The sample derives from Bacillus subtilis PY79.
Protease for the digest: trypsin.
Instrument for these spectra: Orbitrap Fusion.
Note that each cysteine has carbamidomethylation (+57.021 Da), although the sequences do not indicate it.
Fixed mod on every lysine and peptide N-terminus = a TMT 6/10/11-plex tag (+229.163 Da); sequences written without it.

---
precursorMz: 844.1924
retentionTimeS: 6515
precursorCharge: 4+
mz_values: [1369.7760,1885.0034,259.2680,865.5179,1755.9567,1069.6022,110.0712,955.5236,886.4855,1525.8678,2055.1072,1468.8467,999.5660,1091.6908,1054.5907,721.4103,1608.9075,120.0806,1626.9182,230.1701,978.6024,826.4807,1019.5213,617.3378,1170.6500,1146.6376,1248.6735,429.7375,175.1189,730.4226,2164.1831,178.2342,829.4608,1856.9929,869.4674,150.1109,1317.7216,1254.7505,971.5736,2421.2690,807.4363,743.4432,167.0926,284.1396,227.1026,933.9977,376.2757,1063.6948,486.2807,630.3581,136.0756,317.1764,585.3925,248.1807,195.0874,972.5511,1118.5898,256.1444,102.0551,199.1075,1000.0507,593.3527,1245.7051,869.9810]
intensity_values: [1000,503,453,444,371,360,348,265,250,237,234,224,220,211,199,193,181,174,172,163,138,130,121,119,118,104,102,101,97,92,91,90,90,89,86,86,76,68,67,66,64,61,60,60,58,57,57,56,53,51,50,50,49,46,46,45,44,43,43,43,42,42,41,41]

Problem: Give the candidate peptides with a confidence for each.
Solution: YKDLLYDVGTEEIGHVEM(ox)LATM(ox)ISR
Confidence: 99%

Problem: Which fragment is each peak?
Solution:
m/z 175.1189: y1
m/z 807.4363: y7
m/z 865.5179: b3
m/z 978.6024: b4
m/z 1091.6908: b5
m/z 1254.7505: b6
m/z 1369.7760: b7
m/z 1468.8467: b8
m/z 1525.8678: b9
m/z 1626.9182: b10
m/z 1755.9567: b11
m/z 1885.0034: b12
m/z 2055.1072: b14
m/z 630.3581: y6-64
m/z 743.4432: y7-64
m/z 1019.5213: y9-64
m/z 1118.5898: y10-64
m/z 1608.9075: b10-18
m/z 933.9977: b12-18^2
m/z 1063.6948: a5
m/z 167.0926: internal-GH-28
m/z 195.0874: internal-GH
m/z 102.0551: Imm-E
m/z 110.0712: Imm-H
m/z 136.0756: Imm-Y
m/z 230.1701: cleaved tag

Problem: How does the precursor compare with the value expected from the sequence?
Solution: A theoretical m/z of 844.1911 puts the error at +1.6 ppm.

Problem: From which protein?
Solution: Uncharacterized protein YjqC (yjqC, O34423), residues 55 to 79.

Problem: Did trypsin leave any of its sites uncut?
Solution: The enzyme failed to cut after K2, giving a count of 1.

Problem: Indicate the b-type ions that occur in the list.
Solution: b3, b4, b5, b6, b7, b8, b9, b10, b11, b12 and b14.